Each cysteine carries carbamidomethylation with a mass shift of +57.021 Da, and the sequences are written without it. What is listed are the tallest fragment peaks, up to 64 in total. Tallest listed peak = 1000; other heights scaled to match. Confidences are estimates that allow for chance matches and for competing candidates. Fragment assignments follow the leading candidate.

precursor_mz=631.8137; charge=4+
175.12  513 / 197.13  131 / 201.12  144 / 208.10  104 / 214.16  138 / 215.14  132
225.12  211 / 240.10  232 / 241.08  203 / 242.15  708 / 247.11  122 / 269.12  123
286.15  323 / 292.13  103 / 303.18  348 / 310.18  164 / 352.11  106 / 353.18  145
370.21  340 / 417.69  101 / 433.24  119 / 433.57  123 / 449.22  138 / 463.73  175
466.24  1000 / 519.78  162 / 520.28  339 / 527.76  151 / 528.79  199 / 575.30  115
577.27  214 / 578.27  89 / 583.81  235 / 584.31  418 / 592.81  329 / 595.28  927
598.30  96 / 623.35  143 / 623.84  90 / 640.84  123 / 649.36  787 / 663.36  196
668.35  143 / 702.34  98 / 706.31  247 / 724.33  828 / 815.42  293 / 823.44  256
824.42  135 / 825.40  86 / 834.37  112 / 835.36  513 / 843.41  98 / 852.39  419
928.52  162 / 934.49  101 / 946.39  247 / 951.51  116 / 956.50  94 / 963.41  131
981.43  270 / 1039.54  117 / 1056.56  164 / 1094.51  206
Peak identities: -
Candidate: no confident match
Precursor neutral mass: 2523.226 Da

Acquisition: In terms of species, the sample is from Homo sapiens. The sample: material: in vitro kinase reaction (recombinant GST-HIF1a); treatment: kinase: PLK1 T210D (active). Proteins were proteolysed with trypsin. Fragmentation by HCD; spectra measured on Q Exactive.